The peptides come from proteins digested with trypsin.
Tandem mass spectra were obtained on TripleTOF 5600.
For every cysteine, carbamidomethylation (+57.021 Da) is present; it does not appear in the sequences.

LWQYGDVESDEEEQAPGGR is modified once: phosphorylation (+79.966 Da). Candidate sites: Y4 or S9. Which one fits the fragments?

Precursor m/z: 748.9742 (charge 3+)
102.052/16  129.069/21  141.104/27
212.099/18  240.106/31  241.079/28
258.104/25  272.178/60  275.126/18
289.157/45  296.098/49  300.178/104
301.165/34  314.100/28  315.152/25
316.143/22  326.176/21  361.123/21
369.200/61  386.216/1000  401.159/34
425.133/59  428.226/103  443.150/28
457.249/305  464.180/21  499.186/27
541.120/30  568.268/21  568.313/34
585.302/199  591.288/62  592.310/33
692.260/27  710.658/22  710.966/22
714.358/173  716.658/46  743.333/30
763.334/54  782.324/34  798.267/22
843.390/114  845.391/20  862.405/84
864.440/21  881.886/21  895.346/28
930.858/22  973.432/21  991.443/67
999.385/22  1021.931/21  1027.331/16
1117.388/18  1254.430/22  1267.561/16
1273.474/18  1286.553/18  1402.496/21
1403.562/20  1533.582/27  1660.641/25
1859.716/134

The residue carrying it is S9: LWQYGDVES[+79.9663]DEEEQAPGGR. The site that agrees with b4 at 591.288, b7 at 862.405 and b8 at 991.443 is S9 and not Y4.

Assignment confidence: high, 99%
Annotated peaks: 289.157 = y3; 386.216 = y4; 457.249 = y5; 585.302 = y6; 714.358 = y7; 843.390 = y8; 1254.430 = y11; 692.260 = y12²⁺; 428.226 = b3; 591.288 = b4; 763.334 = b6; 862.405 = b7; 991.443 = b8; 1273.474 = b10; 1402.496 = b11; 1859.716 = b15; 845.391 = b7-NH3; 973.432 = b8-H2O; 272.178 = a2; 258.104 = internal EQ